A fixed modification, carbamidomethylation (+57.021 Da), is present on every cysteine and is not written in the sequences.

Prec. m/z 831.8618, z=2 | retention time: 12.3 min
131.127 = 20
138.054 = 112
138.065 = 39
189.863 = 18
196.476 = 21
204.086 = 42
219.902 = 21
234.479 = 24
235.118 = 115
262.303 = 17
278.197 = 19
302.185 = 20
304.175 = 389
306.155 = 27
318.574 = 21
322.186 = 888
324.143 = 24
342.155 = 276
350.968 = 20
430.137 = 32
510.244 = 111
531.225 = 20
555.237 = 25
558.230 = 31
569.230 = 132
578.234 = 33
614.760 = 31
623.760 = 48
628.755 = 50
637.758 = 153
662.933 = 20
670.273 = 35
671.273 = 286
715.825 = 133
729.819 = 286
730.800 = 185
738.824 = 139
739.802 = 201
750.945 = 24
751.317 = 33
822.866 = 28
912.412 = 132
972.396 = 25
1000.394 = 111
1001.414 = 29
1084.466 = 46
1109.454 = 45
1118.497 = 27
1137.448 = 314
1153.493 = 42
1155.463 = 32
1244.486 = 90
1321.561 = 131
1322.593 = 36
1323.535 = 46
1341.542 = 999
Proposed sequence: AIHPCGDKNCPAHW
Confidence in the match: 99%
Mods: only the fixed ones
Formula: C71H103N23O20S2
Monoisotopic mass: 1661.7191 Da
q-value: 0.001
Source protein: ADAMTS-like protein 2 (Adamtsl2, Q7TSK7)
Organism: Mus musculus
Measured neutral mass: 1661.709 Da
Ions assigned: int(HP) 235.12, b3-H2O 304.18, int(PAH) 306.16, b3 322.19, y2-H2O 324.14, y2 342.16, int(PCGD) 430.14, y4 510.24, int(PCGDK) 558.23, y5 670.27, y11^2+ 671.27, b13^2+ 729.82, y12-H2O^2+ 730.80, y12^2+ 739.80, b7 751.32, parent-H2O^2+ 822.87, y7 912.41, y9 1084.47, b10 1153.49, y10 1244.49, b12 1321.56, y11-H2O 1323.54, y11 1341.54

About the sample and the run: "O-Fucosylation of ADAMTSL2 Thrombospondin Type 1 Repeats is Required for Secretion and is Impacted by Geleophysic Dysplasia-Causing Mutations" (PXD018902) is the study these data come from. The material is from Mus musculus. Conditions of this sample: strain: HEK293T (expression host); material: purified recombinant ADAMTSL2-Myc-6xHis protein. The sample was digested using chymotrypsin. Data were collected with HCD fragmentation on Q Exactive.